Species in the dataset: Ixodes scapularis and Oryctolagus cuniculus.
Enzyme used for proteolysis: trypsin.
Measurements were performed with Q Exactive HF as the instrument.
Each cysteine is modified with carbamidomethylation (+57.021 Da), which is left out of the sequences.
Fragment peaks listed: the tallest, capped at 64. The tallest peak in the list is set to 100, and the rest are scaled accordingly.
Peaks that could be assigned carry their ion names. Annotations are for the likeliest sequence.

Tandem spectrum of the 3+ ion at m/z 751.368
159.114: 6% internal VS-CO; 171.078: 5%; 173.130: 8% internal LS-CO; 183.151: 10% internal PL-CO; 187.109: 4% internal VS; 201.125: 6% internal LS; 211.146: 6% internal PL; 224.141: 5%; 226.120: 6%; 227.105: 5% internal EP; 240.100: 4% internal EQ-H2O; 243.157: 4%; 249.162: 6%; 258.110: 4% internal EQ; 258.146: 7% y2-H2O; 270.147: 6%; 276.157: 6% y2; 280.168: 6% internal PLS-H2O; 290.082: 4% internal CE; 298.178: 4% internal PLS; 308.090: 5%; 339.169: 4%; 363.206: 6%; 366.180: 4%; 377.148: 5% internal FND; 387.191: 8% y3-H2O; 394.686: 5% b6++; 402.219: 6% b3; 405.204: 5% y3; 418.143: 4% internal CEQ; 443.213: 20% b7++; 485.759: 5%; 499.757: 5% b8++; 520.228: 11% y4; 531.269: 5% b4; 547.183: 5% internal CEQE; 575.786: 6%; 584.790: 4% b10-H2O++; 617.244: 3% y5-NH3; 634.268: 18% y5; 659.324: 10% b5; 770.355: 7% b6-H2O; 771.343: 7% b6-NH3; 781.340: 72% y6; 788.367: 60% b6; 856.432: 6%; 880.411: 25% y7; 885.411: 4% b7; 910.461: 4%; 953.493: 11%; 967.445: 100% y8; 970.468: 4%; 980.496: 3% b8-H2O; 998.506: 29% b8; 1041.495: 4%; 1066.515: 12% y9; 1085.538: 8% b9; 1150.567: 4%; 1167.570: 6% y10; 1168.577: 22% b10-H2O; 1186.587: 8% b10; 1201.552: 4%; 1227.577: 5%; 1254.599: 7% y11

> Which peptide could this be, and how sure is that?
KLCEQEPLSTVSVFNDEEK (confidence 0.99)

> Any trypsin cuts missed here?
1 (after K1).

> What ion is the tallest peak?
The ion observed at m/z 967.445 is y8. It represents the last 8 residues (SVFNDEEK), charge 1+.

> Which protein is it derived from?
Ricinusin, putative (IscW_ISCW023901, B7QMQ5, Ixodes scapularis), residues 81 to 99 (other genes whose proteins hold it: 1).